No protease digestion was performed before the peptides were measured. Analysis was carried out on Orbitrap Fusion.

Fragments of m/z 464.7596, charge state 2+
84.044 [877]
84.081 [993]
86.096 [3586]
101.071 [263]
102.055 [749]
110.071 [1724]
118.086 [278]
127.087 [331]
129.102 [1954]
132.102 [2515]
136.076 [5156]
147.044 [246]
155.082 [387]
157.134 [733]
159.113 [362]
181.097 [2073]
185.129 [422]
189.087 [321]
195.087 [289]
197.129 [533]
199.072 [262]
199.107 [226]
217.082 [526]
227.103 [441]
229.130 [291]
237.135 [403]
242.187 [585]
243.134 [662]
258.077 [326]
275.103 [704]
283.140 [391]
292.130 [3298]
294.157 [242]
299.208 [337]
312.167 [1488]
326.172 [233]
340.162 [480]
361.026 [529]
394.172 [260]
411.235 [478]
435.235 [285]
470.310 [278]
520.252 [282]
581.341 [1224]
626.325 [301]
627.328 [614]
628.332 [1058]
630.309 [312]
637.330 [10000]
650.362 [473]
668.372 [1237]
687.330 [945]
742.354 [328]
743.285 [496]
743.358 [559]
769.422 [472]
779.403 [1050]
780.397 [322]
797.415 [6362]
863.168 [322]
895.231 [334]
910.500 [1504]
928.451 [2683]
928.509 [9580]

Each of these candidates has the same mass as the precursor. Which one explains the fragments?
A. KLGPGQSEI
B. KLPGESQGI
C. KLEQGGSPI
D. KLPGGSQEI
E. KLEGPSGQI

The answer is A. Matches among the b and y ions: 8 for A, 4 for B, 4 for C, 5 for D and 4 for E.

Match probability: 99%
Annotated peaks:
132.102	y1
630.309	y6
687.330	y7
242.187	b2
299.208	b3
581.341	b6
668.372	b7
797.415	b8
243.134	y2-H2O
650.362	b7-H2O
779.403	b8-H2O
769.422	a8
928.509	precursor
283.140	int PGQ
340.162	int GPGQ
84.044	imm(E-H2O)
84.081	imm(K-NH3)
86.096	imm(L/I)
101.071	imm(Q)
102.055	imm(E)